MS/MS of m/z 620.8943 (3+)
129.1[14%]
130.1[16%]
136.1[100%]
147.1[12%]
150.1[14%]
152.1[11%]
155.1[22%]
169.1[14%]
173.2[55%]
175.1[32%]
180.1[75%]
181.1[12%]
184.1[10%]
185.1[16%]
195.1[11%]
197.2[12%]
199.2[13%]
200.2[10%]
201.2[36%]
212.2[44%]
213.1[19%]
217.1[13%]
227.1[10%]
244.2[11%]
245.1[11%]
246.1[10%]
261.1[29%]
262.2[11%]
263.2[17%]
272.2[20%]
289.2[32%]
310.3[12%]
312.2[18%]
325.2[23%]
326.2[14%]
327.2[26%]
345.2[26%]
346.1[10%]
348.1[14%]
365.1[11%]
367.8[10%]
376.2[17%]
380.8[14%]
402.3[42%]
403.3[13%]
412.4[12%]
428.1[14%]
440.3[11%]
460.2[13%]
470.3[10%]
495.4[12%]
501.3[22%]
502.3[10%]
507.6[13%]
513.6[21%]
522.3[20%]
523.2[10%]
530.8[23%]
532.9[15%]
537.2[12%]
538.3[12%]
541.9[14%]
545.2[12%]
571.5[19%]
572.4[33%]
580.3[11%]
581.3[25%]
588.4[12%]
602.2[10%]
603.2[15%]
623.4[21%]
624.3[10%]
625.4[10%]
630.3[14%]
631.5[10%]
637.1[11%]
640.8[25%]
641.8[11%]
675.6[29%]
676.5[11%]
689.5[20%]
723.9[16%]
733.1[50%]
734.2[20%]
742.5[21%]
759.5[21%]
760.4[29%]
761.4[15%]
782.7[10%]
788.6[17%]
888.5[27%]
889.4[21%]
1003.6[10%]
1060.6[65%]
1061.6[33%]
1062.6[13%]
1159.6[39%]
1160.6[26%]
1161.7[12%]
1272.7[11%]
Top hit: AEDS[+79.9663]S[+79.9663]EGHEEEVLGGR [99%]
Modifications: phosphorylation on S4 and phosphorylation on S5
Molecular formula: C67H107N21O37P2
Precursor mass error: -0.1 ppm
Explained intensity: 19%
Bond coverage: 10 of 15
Organism: Mus musculus
Observed mass: 1859.661 Da
Annotated peaks:
173.2,a2
175.1,y1
201.2,b2
272.2,y3-NH3
289.2,y3
402.3,y4
403.3,y4 isotope
501.3,y5
502.3,y5 isotope
513.6,y9^2
541.9,y10^2
588.4,p-H3PO4^3
630.3,y6
759.5,y7
888.5,y8

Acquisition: Organism of origin: Mus musculus. Instrument for these spectra: Orbitrap Fusion Lumos. Fragments were measured at unit resolution, so match them within 0.5 m/z.